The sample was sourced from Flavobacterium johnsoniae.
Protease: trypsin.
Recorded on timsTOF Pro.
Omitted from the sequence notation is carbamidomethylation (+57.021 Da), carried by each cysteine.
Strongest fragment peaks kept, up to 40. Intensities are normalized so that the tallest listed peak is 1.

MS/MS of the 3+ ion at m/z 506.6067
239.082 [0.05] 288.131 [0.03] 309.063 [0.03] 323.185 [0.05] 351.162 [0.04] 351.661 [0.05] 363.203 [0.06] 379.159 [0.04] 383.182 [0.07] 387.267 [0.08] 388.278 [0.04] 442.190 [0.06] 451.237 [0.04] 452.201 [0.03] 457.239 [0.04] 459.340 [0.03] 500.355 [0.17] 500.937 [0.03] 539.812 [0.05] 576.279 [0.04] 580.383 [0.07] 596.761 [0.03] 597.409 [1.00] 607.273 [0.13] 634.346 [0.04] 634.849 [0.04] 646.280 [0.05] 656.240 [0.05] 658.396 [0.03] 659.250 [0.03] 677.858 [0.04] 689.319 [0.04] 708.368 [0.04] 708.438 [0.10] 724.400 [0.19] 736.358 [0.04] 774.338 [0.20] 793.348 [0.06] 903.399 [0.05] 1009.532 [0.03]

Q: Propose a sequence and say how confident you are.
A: FSKEDWQPILVR (0.99)

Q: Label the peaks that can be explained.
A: b3 363.20, y3 387.27, b7-H2O(2+) 452.20, y4 500.36, p-NH3(3+) 500.94, y5-NH3 580.38, y5 597.41, b5 607.27, y6-NH3 708.44, b6 793.35, b7-H2O 903.40

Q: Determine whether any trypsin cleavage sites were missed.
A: Cleavage was missed after K3, for a total of 1.

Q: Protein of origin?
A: Dihaem cytochrome c (SAMN05444388_10669, A0A1M5PVF5), residues 71 to 82.

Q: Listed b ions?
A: b3, b5 and b6.